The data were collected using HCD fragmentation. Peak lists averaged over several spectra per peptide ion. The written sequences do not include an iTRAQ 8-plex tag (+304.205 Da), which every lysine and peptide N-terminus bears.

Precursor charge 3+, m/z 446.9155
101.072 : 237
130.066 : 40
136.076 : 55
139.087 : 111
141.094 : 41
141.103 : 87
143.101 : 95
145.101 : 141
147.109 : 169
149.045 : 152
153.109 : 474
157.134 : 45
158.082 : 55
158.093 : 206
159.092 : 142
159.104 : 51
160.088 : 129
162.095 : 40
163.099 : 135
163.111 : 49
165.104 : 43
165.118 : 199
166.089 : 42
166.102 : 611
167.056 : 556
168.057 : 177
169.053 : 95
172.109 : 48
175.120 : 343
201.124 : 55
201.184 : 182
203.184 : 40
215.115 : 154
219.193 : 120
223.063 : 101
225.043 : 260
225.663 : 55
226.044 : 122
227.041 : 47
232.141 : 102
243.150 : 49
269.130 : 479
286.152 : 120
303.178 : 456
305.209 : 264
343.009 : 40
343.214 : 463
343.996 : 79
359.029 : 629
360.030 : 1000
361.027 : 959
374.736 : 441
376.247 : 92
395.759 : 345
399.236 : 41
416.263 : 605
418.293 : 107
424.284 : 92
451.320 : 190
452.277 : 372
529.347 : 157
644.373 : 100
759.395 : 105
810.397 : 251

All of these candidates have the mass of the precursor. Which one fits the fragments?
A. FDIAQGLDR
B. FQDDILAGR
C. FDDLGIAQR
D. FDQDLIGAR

B, that is, FQDDILAGR. Matched b and y ions stand at 2 for A, 9 for B, 3 for C and 7 for D.

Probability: 0.99
Peaks accounted for: 101.072 -> Imm-Q | 158.093 -> y1-NH3 | 175.120 -> y1 | 215.115 -> y2-NH3 | 232.141 -> y2 | 286.152 -> y3-NH3 | 303.178 -> y3 | 305.209 -> cleaved tag | 399.236 -> y4-NH3 | 416.263 -> y4 | 424.284 -> a1 | 452.277 -> b1 | 529.347 -> y5 | 644.373 -> y6 | 759.395 -> y7 | 810.397 -> b4